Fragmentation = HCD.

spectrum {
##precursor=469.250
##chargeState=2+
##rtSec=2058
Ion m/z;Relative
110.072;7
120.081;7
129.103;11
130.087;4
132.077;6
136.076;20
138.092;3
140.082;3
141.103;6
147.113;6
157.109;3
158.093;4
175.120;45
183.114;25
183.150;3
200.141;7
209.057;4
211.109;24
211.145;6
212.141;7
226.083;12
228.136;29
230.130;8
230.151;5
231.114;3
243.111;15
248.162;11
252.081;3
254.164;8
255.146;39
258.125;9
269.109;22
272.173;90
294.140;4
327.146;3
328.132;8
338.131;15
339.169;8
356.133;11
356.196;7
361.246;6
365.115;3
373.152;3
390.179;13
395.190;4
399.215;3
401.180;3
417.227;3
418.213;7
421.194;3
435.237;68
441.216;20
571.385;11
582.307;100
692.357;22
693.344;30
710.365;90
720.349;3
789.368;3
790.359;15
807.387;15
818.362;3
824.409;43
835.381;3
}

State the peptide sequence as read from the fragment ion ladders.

Precursor m/z 469.250 at 2+ works out to 936.485 Da neutral mass.

y ladder from the C-terminus, baseline water + proton = 19.018:
y1 175.120: +156.102 = R
y2 272.173: +97.053 = P
y3 435.237: +163.064 = Y
y4 582.307: +147.070 = F
y5 710.365: +128.058 = Q
y6 824.409: +114.044 = N
From the final y ion to the full peptide (MH+): 113.08 = L/I

b fragments, read from the N-terminus, starting with one proton (1.007):
b2 228.136: +227.129 = a gap that fits A + R, or L/I + N, or Q + V (order open)
b3 356.196: +128.060 = Q

The match is INQFYPR (calculated mass 936.482 Da). The steps do not tell L from I, so the letters chosen there are not shown by the ladders.

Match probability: 99%
Assignments: 120.081 F immonium | 136.076 Y immonium | 157.109 y1-H2O | 158.093 y1-NH3 | 175.120 y1 | 200.141 a2 | 211.109 b2-NH3 | 228.136 b2 | 243.111 internal NQ | 254.164 y2-H2O | 255.146 y2-NH3 | 272.173 y2 | 339.169 b3-NH3 | 356.196 b3 | 390.179 internal NQF | 417.227 y3-H2O | 418.213 y3-NH3 | 435.237 y3 | 582.307 y4 | 693.344 y5-NH3 | 710.365 y5 | 807.387 y6-NH3 | 824.409 y6